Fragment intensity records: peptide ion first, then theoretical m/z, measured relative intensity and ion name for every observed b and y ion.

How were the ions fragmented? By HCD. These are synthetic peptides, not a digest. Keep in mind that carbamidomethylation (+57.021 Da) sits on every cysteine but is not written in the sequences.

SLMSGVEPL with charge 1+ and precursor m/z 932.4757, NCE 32
132.102 274 y1
201.123 264 b2
229.155 999 y2
332.164 160 b3
358.197 66 y3
419.196 90 b4
476.217 279 b5
575.286 258 b6
601.319 35 y6
704.328 132 b7

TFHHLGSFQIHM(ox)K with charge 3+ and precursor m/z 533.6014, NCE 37
147.113 549 y1
294.148 929 y2
386.182 641 b3
390.693 155 b7^2+
431.207 999 y3
523.241 546 b4
528.257 100 b9^2+
544.291 634 y4
607.311 157 y10^2+
636.325 286 b5
693.347 108 b6
780.379 383 b7
963.472 140 y8
1055.506 140 b9
1076.556 148 y9

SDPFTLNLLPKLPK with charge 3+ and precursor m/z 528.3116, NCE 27
147.113 15 y1
203.066 317 b2
244.166 148 y2
291.702 88 y5^2+
300.119 16 b3
348.244 20 y6^2+
357.250 39 y3
447.187 7 b4
461.808 45 y8^2+
485.345 15 y4
518.350 69 y9^2+
548.235 8 b5
568.874 328 y10^2+
582.397 638 y5
642.408 273 y11^2+
690.934 999 y12^2+
695.481 93 y6
748.448 15 y13^2+
775.362 9 b7
808.565 40 y7
888.446 8 b8
922.608 69 y8
1035.693 22 y9
1136.740 40 y10
1283.809 7 y11

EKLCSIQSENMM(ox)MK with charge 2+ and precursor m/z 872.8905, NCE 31
147.113 186 y1
258.145 338 b2
278.153 78 y2
371.229 999 b3
425.189 422 y3
531.260 193 b4
556.229 174 y4
670.272 375 y5
731.376 85 b6
799.315 148 y6
859.434 82 b7
886.347 771 y7
946.466 59 b8
1014.405 620 y8
1127.489 269 y9
1189.552 159 b10
1214.521 595 y10
1374.552 355 y11
1487.636 222 y12

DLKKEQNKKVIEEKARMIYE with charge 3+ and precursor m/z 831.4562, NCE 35
148.060 639 y1
229.118 203 b2
311.124 375 y2
492.777 198 b8^2+
555.248 154 y4
556.825 455 b9^2+
606.359 611 b10^2+
614.351 310 b5
641.329 163 y10^2+
662.901 206 b11^2+
711.349 234 y5
727.422 542 b12^2+
742.409 178 b6
782.387 808 y6
910.482 735 y7
984.547 259 b8
1004.530 490 y16^2+
1039.524 956 y8
1068.578 531 y17^2+
1168.567 999 y9
1281.651 935 y10
1380.719 555 y11
1508.814 170 y12

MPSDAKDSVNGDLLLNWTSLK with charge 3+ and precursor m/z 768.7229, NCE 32
147.113 285 y1
229.101 79 b2
260.197 141 y2
316.133 90 b3
347.229 324 y3
431.159 49 b4
448.277 325 y4
502.197 91 b5
609.259 544 b12^2+
630.292 84 b6
634.356 331 y5
665.801 132 b13^2+
722.343 51 b14^2+
745.319 56 b7
748.399 820 y6
837.938 54 y15^2+
861.483 999 y7
937.505 54 y17^2+
974.567 517 y8
1038.534 65 y19^2+
1079.528 63 b20^2+
1087.060 162 y20^2+
1087.651 185 y9
1102.483 61 b11
1202.678 86 y10
1217.510 141 b12
1259.699 143 y11
1330.594 86 b13
1373.742 123 y12
1674.870 55 y15